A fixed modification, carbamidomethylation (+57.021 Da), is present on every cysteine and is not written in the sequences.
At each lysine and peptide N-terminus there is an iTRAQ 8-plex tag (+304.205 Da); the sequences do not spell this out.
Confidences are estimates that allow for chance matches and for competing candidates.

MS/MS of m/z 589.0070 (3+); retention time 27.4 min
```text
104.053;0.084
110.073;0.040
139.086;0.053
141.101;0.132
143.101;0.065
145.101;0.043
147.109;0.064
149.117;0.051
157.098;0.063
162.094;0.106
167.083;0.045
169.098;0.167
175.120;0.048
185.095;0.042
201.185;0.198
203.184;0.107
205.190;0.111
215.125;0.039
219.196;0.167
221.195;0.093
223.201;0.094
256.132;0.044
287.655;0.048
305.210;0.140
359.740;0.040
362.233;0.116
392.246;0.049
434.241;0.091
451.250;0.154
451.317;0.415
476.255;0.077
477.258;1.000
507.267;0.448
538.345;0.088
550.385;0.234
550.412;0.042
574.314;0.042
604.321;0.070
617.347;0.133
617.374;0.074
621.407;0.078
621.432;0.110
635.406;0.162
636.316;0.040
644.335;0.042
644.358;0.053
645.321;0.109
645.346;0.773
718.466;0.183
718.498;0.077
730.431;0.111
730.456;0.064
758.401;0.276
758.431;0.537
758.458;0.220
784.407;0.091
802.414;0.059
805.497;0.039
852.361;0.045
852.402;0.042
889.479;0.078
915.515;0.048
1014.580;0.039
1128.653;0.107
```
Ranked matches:
1. GDPALMASPAVK [99%]
Modifications: only the fixed ones
Theoretical neutral mass: 1764.0065 Da
Precursor error: -4.2 ppm
Share of listed intensity explained: 48%
Cleavages seen: 11 of 11
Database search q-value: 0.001
Protein match: NAD(P)H-hydrate epimerase (NAXE, A0ABI7X533)
Species: Felis catus
What each peak is:
Imm-M	104.053
internal PA-CO	141.101
internal PA	169.098
intact tag	305.210
y4²⁺	359.740
b1	362.233
y1	451.317
b2	477.258
y2	550.385
b3	574.314
y3	621.432
b4	645.346
y4	718.466
b5	758.431
y5	805.497
b6	889.479

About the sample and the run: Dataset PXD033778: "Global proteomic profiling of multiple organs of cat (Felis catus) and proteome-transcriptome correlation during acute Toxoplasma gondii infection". In terms of species, the sample is from Felis catus. Recorded for this sample: time: 7 days post-infection. Proteolytic enzyme: trypsin. The instrument used was TripleTOF 5600.